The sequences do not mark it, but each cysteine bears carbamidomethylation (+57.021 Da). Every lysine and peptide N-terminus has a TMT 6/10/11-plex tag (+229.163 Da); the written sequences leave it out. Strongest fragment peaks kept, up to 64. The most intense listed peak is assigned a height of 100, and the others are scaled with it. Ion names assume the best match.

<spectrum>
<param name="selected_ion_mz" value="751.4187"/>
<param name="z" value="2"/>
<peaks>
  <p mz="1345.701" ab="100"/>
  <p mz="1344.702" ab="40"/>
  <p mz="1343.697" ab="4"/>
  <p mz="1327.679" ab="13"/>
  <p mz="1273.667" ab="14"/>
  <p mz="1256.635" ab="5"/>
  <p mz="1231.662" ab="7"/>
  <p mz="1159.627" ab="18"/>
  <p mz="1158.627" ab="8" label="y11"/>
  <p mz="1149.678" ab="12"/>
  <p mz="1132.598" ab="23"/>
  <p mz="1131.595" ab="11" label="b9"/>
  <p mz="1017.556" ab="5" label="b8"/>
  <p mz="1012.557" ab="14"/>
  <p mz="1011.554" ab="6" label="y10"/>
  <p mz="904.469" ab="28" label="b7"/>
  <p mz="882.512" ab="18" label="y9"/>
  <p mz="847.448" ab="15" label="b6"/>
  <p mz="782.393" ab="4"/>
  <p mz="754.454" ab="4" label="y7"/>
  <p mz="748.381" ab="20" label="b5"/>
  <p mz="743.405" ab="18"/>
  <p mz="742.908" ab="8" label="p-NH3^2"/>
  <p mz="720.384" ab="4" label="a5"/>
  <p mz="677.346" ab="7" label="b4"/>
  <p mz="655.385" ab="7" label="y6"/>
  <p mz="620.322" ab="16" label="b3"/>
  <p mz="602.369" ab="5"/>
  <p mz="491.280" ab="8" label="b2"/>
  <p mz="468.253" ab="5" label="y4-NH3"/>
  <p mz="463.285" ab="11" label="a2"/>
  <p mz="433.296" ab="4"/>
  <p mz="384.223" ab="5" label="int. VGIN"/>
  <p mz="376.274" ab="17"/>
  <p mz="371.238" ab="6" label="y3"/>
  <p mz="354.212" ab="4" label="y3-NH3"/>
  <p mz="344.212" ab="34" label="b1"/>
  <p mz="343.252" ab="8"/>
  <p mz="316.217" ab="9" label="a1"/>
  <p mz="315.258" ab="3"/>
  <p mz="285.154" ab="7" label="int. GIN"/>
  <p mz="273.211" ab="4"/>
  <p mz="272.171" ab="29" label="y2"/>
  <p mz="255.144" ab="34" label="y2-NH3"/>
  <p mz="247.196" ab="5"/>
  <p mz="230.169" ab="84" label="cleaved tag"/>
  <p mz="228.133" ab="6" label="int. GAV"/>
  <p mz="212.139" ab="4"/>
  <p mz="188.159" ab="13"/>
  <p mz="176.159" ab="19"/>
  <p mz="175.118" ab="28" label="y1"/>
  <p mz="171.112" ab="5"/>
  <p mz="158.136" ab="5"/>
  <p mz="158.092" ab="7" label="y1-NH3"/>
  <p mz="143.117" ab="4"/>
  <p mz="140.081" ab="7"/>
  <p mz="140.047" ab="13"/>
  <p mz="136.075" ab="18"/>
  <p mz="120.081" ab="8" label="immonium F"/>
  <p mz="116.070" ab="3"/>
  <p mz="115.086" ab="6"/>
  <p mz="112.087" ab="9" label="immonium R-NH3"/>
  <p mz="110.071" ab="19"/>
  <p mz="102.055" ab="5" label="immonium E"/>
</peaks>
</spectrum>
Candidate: NFEGAVGINVPR - 99%
PTMs: only the fixed ones; Chemical formula: C64[13C]4H109N18[15N]O19; Calculated monoisotopic mass: 1500.8252 Da; Precursor error: -1.5 ppm; Backbone bonds with an ion: 11 of 11; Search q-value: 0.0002; Protein's organism: Nematostella vectensis; Observed mass: 1500.823 Da; Stretches of unproven order: none

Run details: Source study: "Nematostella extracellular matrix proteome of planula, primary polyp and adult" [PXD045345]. Sample source (organism): Nematostella vectensis. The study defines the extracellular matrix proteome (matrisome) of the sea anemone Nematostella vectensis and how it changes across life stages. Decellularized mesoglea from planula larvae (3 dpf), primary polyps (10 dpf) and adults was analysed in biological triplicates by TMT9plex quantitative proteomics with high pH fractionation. The digesting enzyme was trypsin. MS instrument: Q Exactive.